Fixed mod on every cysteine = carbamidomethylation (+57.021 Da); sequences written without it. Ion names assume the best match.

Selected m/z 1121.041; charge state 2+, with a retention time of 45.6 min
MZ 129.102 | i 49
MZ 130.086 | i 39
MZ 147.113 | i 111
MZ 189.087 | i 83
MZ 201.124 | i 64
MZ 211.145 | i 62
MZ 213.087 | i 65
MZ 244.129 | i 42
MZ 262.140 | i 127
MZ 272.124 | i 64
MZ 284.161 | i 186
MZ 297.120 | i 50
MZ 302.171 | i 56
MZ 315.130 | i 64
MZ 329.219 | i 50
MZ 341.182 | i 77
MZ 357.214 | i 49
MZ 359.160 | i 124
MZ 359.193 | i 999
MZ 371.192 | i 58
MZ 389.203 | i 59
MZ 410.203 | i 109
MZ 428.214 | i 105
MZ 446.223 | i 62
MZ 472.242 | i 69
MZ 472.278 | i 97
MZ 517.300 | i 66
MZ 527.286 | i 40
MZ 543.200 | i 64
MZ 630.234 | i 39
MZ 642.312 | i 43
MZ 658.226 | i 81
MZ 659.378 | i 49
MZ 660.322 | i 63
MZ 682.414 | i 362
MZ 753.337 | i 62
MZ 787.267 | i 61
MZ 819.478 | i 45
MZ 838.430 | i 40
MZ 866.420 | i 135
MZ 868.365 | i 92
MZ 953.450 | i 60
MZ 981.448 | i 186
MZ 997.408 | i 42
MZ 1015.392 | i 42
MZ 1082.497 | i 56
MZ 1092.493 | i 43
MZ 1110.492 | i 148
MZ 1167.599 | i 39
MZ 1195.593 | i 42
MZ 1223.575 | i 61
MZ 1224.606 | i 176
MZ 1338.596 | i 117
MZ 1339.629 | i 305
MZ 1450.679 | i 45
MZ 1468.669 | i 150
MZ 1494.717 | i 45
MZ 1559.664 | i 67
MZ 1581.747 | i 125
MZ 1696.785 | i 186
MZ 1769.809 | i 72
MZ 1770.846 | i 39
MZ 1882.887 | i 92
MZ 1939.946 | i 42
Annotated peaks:
129.102	y1-H2O
130.086	y1-NH3
147.113	y1
189.087	b2
201.124	LS internal
211.145	PL internal
213.087	PD internal
244.129	y2-H2O
262.140	y2
272.124	GVD internal
284.161	b3-H2O
302.171	b3
341.182	y3-H2O
357.214	LSGV internal
359.193	y3
371.192	b4-H2O
389.203	b4
428.214	b5-H2O
446.223	b5
472.278	y4
527.286	b6-H2O
642.312	b7-H2O
660.322	b7
682.414	y6
819.478	y7
1224.606	y11
1339.629	y12
1450.679	y13-H2O
1468.669	y13
1559.664	b15
1581.747	y14
1696.785	y15
1769.809	b17
1882.887	b18
Ranked matches:
1. STLSGVDLEN[Deamidated]GTCSHPLIPDK (prob. 0.99)
Calculated monoisotopic mass: 2240.0631 Da | Share of listed intensity explained: 67% | Bonds covered: 15 of 20 | Order not shown by the fragments: S1-T2, G11-S14, P16-L17

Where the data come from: In terms of species, the sample is from Homo sapiens. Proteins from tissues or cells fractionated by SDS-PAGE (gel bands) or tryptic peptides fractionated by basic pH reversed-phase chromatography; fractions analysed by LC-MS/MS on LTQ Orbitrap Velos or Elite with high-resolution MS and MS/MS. Conditions of this sample: clinical group: histologically normal; time: adult; material: monocytes; extract: basic reversed-phase peptide fractionation; method: basic reversed-phase fractionation, LTQ Orbitrap Elite; fraction: 16. The spectra were recorded with HCD fragmentation.